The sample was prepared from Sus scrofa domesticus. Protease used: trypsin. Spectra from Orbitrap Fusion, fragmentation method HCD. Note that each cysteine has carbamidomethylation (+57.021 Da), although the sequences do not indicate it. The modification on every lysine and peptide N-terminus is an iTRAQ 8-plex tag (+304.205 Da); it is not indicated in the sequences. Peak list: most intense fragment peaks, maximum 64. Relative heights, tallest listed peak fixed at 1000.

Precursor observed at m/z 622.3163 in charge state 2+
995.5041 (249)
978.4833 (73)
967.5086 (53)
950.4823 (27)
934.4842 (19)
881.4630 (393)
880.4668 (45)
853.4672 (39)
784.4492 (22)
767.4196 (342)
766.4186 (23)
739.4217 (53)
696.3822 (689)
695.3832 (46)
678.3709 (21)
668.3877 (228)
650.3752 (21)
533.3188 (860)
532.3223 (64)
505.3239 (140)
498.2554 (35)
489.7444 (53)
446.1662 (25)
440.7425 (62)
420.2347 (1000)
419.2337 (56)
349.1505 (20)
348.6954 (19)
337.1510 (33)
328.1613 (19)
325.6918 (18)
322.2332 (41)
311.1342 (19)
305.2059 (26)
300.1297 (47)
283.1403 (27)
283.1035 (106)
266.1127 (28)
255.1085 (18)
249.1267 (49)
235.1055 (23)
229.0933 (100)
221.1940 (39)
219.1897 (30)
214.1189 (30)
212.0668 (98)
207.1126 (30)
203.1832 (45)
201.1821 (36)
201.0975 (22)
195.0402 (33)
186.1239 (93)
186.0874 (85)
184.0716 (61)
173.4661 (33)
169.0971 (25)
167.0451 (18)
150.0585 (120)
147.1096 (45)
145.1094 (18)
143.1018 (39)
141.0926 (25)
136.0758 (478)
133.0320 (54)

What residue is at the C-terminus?
Methionine, i.e. M.

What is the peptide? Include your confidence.
DLYANNVM
Chance of being right: 99%

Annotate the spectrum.
136.0758: imm Y
150.0585: y1
186.0874: int. AN
186.1239: int. NV-CO
201.0975: int. NN-CO
207.1126: int. YA-CO
214.1189: int. NV
229.0933: int. NN
235.1055: int. YA
249.1267: y2
300.1297: int. ANN
328.1613: int. NNV
349.1505: int. YAN
420.2347: b1
505.3239: a2
533.3188: b2
668.3877: a3
678.3709: b3-H2O
696.3822: b3
739.4217: a4
767.4196: b4
853.4672: a5
881.4630: b5
967.5086: a6
978.4833: b6-NH3
995.5041: b6

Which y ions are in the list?
y1 and y2.

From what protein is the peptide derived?
Actin, alpha skeletal muscle (ACTA1, P68137), residues 294 to 301 (other genes whose proteins hold it: 1).

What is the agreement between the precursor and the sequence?
Calculated m/z: 622.3183; error: -3.3 ppm.